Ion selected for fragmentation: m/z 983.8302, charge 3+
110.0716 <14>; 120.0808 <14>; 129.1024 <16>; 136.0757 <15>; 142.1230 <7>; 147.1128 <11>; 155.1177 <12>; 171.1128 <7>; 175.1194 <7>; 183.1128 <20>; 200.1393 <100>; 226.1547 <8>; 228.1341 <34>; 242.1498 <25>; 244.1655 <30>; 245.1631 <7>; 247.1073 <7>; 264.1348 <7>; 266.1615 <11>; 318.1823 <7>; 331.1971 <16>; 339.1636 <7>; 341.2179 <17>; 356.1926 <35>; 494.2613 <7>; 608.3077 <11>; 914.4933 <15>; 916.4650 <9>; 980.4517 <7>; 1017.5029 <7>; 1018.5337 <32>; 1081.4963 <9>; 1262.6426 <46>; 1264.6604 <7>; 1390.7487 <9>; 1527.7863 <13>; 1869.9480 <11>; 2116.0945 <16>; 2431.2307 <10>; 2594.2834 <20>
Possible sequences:
#1 NLQYDTVFVNLDHKPEW(+15.99)LLNYSPK (leaning)
Labelled peaks:
m/z 147.1128: y(1)
m/z 244.1655: y(2)
m/z 331.1971: y(3)
m/z 494.2613: y(4)
m/z 608.3077: y(5)
m/z 1262.6426: y(10)
m/z 1390.7487: y(11)
m/z 1527.7863: y(12)
m/z 1869.9480: y(15)
m/z 2116.0945: y(17)
m/z 2431.2307: y(20)
m/z 2594.2834: y(21)
m/z 228.1341: b(2)
m/z 356.1926: b(3)
m/z 129.1024: y(1)-H2O
m/z 226.1547: y(2)-H2O
m/z 1018.5337: y(8)-H2O
m/z 339.1636: b(3)-NH3
m/z 200.1393: a(2)
m/z 242.1498: internal-LQ
m/z 266.1615: internal-HK
m/z 341.2179: internal-LLN
m/z 110.0716: Imm-H
m/z 120.0808: Imm-F
m/z 136.0757: Imm-Y

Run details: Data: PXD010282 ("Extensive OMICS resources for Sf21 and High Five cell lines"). Species in the dataset: Spodoptera frugiperda and Trichoplusia ni. Recorded for this sample: strain: Sf21; material: cells; extract: tryptic peptides, high pH reversed-phase prefractionated; method: MaxQuant Andromeda peak list, HCD FTMS. Protein cleavage by trypsin. Fragment peaks have been charge-reduced to 1+ wherever their charge could be determined.